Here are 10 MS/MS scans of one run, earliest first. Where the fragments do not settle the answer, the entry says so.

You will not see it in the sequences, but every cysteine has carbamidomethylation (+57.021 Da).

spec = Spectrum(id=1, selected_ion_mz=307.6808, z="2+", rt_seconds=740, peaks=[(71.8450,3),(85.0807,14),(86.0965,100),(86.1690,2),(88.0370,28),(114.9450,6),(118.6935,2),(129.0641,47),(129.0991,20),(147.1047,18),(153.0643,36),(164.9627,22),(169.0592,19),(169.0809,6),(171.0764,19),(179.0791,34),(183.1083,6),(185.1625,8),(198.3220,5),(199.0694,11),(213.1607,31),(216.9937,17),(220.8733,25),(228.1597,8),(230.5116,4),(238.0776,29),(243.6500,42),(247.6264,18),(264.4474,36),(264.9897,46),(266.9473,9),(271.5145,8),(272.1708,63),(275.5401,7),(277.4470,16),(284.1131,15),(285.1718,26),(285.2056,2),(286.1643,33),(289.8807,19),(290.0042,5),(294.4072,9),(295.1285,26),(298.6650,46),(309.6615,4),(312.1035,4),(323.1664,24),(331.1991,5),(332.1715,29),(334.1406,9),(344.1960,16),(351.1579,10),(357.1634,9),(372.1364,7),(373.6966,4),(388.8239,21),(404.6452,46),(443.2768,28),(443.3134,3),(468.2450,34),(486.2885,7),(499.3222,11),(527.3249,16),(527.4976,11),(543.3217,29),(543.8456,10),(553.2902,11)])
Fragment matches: none
Best match: not identified

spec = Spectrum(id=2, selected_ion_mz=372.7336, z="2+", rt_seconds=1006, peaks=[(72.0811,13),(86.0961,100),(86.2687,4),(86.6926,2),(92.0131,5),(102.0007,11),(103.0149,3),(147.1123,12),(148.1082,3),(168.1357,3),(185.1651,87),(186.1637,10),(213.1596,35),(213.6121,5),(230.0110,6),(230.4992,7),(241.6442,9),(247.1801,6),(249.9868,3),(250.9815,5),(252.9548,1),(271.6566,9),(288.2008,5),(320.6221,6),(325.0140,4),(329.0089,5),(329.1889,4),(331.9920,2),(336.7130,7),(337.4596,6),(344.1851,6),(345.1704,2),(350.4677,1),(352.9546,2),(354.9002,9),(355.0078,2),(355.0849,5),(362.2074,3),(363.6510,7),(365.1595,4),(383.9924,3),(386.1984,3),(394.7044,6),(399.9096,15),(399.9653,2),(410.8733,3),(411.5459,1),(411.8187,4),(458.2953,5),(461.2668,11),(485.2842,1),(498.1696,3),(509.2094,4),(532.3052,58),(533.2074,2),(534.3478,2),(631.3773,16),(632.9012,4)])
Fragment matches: {"147.1123": "y1 +K", "362.2074": "y3 +NT", "461.2668": "y4 +V", "532.3052": "y5 +A", "631.3773": "y6 +V", "213.1596": "b2 +IV", "345.1704": "y3-NH3", "185.1651": "a2", "72.0811": "Imm-V", "86.0961": "Imm-L/I"}
Best match: IVAVNTK
Certainty: 70%
Next best: something else [30%]

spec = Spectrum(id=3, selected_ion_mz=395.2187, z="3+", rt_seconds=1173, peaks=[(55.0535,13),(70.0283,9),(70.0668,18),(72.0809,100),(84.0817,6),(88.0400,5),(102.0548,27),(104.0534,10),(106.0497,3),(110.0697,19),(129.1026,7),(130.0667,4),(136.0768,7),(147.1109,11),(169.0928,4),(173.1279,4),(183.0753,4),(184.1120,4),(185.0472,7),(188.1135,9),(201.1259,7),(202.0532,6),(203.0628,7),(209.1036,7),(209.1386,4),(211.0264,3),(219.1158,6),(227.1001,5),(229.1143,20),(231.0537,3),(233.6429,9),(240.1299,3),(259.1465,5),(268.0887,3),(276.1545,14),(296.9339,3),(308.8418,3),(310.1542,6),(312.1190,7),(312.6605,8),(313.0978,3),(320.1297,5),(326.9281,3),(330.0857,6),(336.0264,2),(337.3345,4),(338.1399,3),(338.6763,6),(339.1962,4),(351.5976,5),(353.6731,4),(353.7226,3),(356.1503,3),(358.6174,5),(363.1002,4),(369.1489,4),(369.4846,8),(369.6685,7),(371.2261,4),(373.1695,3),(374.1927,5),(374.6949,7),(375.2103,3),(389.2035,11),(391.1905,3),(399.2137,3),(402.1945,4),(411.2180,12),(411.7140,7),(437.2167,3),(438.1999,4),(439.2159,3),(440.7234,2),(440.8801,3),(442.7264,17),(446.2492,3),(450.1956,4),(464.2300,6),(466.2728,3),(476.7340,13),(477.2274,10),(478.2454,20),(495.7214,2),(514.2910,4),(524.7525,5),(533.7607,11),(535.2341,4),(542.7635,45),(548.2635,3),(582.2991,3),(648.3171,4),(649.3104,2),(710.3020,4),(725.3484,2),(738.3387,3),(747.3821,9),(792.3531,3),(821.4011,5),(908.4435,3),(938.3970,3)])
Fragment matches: none
Best match: none found

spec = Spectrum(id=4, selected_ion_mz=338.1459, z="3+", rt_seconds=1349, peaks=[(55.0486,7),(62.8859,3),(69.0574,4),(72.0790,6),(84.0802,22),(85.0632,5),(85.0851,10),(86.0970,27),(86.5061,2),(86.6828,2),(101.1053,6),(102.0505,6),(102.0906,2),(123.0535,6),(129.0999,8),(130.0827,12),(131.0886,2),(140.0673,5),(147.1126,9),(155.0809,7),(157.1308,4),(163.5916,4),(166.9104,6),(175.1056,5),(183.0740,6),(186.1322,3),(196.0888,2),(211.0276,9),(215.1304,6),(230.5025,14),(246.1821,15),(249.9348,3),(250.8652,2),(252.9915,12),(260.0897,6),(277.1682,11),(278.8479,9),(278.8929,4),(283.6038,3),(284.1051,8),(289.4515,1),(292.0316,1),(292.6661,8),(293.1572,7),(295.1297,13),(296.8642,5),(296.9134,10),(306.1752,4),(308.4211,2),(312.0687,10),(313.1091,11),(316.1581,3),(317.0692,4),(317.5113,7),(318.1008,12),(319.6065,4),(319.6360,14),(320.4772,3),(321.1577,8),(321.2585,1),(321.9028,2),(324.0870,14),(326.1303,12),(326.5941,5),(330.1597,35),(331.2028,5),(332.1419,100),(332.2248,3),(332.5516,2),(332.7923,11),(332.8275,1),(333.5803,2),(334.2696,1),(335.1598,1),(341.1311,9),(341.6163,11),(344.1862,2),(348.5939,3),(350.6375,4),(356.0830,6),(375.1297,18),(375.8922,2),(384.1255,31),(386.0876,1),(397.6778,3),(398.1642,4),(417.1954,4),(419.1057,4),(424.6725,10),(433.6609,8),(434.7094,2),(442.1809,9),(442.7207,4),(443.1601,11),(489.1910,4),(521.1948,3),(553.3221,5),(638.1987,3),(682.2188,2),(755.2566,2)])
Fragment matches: none
Best match: no peptide assigned

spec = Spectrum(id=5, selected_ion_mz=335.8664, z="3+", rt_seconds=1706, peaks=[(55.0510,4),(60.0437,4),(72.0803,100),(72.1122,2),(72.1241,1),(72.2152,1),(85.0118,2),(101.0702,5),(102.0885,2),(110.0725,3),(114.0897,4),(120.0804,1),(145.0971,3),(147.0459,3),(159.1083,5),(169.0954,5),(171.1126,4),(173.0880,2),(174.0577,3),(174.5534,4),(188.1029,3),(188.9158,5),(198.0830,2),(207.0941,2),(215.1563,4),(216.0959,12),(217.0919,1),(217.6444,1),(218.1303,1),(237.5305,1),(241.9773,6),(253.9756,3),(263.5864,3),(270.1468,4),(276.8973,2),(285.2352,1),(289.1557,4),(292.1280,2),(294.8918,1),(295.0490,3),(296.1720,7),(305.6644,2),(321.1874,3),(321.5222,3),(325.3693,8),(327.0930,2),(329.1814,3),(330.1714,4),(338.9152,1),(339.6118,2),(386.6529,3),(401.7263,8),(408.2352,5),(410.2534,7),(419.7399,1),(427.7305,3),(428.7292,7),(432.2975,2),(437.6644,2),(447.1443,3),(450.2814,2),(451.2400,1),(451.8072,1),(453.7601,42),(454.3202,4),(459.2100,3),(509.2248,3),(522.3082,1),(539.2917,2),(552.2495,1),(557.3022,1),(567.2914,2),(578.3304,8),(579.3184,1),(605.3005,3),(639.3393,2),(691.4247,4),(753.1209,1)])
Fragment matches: {"450.2814": "y3 +FKR", "691.4247": "y6 +IGA", "453.7601": "y8(2+) +SQ", "401.7263": "y7-NH3(2+)", "169.0954": "b2-H2O", "171.1126": "internal IG", "188.1029": "internal SQ-CO", "216.0959": "internal SQ", "329.1814": "internal SQI", "60.0437": "Imm-S", "72.0803": "Imm-V", "101.0702": "Imm-Q", "120.0804": "Imm-F"}
Best match: VSQIGAFKR
Certainty: 40%
Next best: something else [60%]

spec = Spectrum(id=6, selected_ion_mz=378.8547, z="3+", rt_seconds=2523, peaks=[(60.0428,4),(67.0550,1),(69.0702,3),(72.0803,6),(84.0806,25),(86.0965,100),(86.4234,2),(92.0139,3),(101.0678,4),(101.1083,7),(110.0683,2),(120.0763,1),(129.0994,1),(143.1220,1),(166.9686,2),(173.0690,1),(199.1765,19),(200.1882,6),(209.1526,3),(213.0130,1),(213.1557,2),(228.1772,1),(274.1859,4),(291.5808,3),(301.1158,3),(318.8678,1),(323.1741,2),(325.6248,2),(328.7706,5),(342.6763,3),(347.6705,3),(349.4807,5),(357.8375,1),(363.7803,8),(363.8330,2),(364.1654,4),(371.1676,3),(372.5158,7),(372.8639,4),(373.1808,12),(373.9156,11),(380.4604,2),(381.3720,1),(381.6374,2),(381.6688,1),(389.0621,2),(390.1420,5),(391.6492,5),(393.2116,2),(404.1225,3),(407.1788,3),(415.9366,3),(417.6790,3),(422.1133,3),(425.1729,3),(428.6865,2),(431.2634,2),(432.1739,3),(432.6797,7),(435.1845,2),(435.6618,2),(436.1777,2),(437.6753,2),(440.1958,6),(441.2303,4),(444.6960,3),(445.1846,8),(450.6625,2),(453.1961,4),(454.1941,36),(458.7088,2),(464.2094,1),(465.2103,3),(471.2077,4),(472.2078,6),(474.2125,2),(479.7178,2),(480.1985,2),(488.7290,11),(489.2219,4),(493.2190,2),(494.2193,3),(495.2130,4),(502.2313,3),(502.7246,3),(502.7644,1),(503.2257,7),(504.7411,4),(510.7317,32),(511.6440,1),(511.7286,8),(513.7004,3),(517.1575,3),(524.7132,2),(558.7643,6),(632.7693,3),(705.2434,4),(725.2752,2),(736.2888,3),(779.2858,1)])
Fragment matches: none
Best match: no confident match

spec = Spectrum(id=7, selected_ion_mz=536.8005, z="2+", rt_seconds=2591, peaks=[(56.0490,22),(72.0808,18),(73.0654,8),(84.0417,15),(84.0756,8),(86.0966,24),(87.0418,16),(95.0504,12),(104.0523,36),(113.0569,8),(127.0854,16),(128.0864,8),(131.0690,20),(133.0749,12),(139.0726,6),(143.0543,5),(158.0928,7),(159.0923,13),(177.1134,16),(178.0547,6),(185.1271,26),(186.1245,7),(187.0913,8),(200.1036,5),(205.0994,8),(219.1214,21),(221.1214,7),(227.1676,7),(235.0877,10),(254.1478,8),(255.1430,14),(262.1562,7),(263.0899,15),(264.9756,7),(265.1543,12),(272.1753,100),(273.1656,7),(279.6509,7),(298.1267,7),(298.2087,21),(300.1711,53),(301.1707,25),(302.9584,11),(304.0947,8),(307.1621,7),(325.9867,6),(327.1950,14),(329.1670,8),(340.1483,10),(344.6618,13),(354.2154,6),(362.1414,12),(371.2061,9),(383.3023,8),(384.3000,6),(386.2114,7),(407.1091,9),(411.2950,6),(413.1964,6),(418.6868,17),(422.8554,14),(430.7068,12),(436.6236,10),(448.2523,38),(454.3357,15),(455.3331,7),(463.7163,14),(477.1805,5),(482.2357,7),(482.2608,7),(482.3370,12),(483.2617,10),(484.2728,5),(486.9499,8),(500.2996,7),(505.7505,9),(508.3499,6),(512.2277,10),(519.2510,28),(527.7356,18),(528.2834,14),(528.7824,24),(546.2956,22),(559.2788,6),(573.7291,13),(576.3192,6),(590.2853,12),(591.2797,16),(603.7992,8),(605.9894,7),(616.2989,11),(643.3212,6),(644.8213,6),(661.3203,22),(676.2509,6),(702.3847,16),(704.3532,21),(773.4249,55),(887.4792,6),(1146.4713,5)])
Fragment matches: none
Best match: unidentified

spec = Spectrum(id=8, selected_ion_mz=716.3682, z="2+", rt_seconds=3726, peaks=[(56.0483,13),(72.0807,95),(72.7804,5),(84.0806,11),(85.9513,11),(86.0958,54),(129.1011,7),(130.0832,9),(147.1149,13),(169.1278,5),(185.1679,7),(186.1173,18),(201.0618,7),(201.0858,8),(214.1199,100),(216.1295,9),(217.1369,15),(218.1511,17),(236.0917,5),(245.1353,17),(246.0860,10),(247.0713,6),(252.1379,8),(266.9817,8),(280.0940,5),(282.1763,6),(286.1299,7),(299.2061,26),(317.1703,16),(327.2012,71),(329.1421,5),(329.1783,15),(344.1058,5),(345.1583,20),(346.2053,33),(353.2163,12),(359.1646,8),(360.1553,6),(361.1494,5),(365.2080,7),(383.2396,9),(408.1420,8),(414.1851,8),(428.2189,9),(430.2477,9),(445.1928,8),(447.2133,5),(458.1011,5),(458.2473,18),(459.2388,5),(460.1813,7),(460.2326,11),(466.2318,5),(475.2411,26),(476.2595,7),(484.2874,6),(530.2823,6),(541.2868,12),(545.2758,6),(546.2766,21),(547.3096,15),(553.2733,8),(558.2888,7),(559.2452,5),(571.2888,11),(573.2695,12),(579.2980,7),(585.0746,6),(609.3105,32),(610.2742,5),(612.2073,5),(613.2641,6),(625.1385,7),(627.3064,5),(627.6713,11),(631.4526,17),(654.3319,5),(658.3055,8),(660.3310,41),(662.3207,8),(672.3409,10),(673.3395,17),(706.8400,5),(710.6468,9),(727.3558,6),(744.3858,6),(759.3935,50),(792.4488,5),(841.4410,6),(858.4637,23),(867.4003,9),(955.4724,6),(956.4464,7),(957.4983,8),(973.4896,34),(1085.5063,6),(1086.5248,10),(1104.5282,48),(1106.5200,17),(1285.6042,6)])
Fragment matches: none
Best match: no reliable match
Seems to contain ions of: GGVIMDVVNAEQAK (2+), giving b3 214.1199, y2 218.1511, b4 327.2012, b6 573.2695, y6 660.3310, b7 672.3409, y8 858.4637, y9 973.4896, y10 1104.5282

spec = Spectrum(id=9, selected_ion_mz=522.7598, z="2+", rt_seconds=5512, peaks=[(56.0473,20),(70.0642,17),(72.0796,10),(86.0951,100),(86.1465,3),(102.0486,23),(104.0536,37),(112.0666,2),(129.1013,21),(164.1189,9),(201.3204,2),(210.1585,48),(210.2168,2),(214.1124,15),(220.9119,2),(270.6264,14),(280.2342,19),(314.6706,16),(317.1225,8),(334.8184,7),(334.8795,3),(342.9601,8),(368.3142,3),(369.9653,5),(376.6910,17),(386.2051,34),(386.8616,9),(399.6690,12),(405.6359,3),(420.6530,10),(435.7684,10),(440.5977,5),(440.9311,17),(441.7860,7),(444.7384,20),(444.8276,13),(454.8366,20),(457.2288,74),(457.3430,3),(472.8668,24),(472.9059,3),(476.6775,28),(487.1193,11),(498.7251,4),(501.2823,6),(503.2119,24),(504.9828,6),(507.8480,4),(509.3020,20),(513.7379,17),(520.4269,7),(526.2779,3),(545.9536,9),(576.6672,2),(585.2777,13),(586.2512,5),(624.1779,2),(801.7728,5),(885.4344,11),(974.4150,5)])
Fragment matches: none
Best match: not identified

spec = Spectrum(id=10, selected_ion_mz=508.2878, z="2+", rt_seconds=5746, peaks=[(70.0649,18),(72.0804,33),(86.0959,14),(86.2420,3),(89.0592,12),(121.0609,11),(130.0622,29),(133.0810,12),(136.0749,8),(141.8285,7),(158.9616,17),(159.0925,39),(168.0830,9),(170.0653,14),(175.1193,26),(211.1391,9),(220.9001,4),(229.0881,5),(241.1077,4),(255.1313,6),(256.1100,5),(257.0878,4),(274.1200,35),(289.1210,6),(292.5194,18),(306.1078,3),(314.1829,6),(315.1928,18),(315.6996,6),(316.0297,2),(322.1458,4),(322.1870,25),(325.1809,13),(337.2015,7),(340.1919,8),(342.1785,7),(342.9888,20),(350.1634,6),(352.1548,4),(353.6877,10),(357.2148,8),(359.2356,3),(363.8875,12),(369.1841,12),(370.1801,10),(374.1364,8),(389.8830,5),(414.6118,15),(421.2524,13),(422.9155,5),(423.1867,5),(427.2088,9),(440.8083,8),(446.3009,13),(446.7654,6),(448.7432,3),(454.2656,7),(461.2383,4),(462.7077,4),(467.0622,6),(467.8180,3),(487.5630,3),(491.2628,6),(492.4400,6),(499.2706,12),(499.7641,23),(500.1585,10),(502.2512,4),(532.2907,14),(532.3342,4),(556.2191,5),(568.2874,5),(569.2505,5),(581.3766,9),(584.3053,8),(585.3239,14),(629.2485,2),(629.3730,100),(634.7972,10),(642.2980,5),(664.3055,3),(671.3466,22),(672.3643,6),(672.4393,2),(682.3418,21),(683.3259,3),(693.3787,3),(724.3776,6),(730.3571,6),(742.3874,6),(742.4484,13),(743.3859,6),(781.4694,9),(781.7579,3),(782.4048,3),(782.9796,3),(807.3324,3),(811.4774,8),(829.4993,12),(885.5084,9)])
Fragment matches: {"175.1193": "y1 +R", "532.3342": "y4 +LLM", "629.3730": "y5 +P", "315.1928": "y5(2+)", "829.4993": "y7 +SL", "274.1200": "b2 +WS", "811.4774": "y7-H2O", "256.1100": "b2-H2O", "70.0649": "Imm-P", "86.0959": "Imm-L/I", "159.0925": "Imm-W"}
Best match: WSLPLLMR
Certainty: 65%
Next best: something else [35%]

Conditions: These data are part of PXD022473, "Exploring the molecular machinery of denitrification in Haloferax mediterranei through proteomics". The biological source of the sample is Haloferax mediterranei ATCC 33500. Sample conditions: strain: R-4 (ATCC 33500); material: membrane fraction (detergent micelles); genotype: wild type; treatment: anaerobic with 50 mM nitrate (denitrifying); time: 6 days anaerobic incubation; medium: 20% salt water with 0.5% yeast extract; extract: Triton X-100 solubilised membrane proteins; method: reversed-phase peptide LC, positive ESI QTOF, Auto MS/MS. Digestion of the proteins employed trypsin. The technique used to fragment the peptides was CID.